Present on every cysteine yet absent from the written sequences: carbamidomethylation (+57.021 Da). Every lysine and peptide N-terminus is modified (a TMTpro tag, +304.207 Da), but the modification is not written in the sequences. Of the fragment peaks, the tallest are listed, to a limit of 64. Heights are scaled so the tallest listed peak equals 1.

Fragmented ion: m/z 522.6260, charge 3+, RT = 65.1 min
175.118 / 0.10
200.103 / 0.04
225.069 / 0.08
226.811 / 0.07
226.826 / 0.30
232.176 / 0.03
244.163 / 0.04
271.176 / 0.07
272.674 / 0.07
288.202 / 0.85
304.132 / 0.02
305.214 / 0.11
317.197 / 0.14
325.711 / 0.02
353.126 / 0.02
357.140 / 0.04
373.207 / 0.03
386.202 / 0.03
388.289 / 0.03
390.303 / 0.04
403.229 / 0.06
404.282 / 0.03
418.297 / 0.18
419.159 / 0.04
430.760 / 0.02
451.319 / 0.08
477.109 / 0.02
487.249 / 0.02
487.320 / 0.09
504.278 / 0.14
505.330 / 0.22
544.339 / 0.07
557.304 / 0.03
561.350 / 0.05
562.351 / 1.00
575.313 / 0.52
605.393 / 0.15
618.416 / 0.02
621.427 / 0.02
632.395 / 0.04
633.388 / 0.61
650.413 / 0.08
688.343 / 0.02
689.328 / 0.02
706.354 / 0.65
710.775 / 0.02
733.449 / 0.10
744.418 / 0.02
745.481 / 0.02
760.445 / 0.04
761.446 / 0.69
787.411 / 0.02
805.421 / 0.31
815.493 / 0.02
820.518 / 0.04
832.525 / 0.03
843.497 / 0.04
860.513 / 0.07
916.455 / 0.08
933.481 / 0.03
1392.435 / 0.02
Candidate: LSGAQVMATDLR (almost certain)
PTMs: only the fixed ones
Cleavages seen: 11 of 11
Precursor neutral mass: 1564.856 Da
Assigned peaks:
175.118  y1
288.202  y2
403.229  y3
504.278  y4
575.313  y5
706.354  y6
805.421  y7
933.481  y8
418.297  b1
505.330  b2
562.351  b3
633.388  b4
761.446  b5
860.513  b6
271.176  y2-NH3
386.202  y3-NH3
487.249  y4-NH3
557.304  y5-H2O
688.343  y6-H2O
689.328  y6-NH3
787.411  y7-H2O
916.455  y8-NH3
487.320  b2-H2O
544.339  b3-H2O
744.418  b5-NH3
390.303  a1
605.393  a4
733.449  a5
832.525  a6
200.103  internal AQ
304.132  internal MAT
419.159  internal MATD
305.214  intact tag

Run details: Peptides were generated by digestion with trypsin. Source instrument: Orbitrap Fusion Lumos.